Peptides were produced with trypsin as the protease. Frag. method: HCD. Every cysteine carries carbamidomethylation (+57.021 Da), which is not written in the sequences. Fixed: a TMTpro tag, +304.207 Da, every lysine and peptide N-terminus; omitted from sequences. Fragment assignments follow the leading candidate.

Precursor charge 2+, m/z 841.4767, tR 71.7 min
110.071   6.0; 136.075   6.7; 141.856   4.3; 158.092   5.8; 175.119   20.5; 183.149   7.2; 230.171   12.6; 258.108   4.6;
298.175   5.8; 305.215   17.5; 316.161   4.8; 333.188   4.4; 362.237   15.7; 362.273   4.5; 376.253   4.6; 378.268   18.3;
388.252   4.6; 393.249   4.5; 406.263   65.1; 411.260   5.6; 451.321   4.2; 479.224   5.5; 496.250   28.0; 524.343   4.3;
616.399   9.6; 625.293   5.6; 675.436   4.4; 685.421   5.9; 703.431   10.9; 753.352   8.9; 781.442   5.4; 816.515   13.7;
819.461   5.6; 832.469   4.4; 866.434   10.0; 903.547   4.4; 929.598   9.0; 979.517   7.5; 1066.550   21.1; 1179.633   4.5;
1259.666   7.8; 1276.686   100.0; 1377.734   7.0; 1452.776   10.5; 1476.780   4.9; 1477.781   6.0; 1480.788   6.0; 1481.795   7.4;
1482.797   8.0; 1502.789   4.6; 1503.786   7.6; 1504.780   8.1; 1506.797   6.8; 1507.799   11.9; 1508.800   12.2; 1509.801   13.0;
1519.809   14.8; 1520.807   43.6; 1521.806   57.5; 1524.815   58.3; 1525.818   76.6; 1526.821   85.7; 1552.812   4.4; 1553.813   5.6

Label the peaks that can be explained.
imm. Y 136.075, y1-NH3 158.092, y1 175.119, internal-PIS 298.175, cleaved tag 305.215, y3-NH3 316.161, y3 333.188, a1 378.268, b1 406.263, internal-PISL 411.260, y4-NH3 479.224, y4 496.250, internal-PISLL 524.343, b3 616.399, y5 625.293, a4 675.436, b4-H2O 685.421, b4 703.431, y6 753.352, b5 816.515, parent-H2O(2+) 832.469, y7 866.434, b6 929.598, y8 979.517, y9 1066.550, y10 1179.633, y11-NH3 1259.666, y11 1276.686

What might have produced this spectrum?
TPISLLQEYGTR (confidence 0.99)

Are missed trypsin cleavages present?
None present.